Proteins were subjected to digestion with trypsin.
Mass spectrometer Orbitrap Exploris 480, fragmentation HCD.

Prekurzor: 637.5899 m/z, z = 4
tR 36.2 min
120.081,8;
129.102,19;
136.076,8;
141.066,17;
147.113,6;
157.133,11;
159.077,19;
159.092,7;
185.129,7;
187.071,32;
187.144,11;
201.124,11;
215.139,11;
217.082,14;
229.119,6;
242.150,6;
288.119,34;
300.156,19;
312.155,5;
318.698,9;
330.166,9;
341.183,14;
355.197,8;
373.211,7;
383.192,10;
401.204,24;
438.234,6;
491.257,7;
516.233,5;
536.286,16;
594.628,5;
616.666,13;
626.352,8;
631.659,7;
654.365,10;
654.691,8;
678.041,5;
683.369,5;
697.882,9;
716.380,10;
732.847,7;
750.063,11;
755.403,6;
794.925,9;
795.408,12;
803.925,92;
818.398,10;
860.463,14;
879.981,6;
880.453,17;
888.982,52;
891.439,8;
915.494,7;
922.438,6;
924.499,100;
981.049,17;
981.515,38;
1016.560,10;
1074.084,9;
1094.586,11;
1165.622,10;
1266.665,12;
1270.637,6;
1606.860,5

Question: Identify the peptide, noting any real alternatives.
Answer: ADLTDAIAGLPDKTALTEDFRVSK
How sure: 99%

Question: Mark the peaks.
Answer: 147.113 (y1); 318.698 (y5²⁺); 880.453 (y7); 981.515 (y8); 491.257 (y8²⁺); 1094.586 (y9); 1165.622 (y10); 1266.665 (y11); 697.882 (y12²⁺); 755.403 (y13²⁺); 1606.860 (y14); 803.925 (y14²⁺); 536.286 (y14³⁺); 860.463 (y15²⁺); 888.982 (y16²⁺); 924.499 (y17²⁺); 616.666 (y17³⁺); 981.049 (y18²⁺); 654.365 (y18³⁺); 1016.560 (y19²⁺); 678.041 (y19³⁺); 1074.084 (y20²⁺); 716.380 (y20³⁺); 750.063 (y21³⁺); 187.071 (b2); 300.156 (b3); 401.204 (b4); 516.233 (b5); 129.102 (y1-H2O); 794.925 (y14-H2O²⁺); 795.408 (y14-NH3²⁺); 879.981 (y16-H2O²⁺); 915.494 (y17-H2O²⁺); 383.192 (b4-H2O); 159.077 (a2); 373.211 (a4); 157.133 (internal AI-CO); 185.129 (internal AI); 187.144 (internal LT-CO); 201.124 (internal DL-CO); 215.139 (internal LT); 217.082 (internal TD); 229.119 (internal DL); 242.150 (internal IAG); 288.119 (internal TDA); 312.155 (internal DLT-H2O); 330.166 (internal DLT); 341.183 (internal PDK); 626.352 (internal PDKTAL); 120.081 (imm F)